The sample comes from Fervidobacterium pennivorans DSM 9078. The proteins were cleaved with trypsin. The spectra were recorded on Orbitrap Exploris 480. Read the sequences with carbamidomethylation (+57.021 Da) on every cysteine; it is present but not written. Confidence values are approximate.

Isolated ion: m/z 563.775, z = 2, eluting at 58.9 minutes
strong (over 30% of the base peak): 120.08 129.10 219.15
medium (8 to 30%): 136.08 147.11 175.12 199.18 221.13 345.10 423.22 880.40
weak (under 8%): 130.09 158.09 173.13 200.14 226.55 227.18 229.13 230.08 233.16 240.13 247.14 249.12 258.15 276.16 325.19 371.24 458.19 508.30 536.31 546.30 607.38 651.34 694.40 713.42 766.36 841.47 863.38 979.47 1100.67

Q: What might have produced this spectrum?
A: FVNDDLFEK 0.99

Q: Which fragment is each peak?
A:
147.11 y1
276.16 y2
423.22 y3
536.31 y4
651.34 y5
766.36 y6
880.40 y7
979.47 y8
247.14 b2
129.10 y1-18
130.09 y1-17
258.15 y2-18
863.38 y7-17
229.13 b2-18
219.15 a2
230.08 int(ND)
345.10 int(NDD)
458.19 int(NDDL)
120.08 Imm-F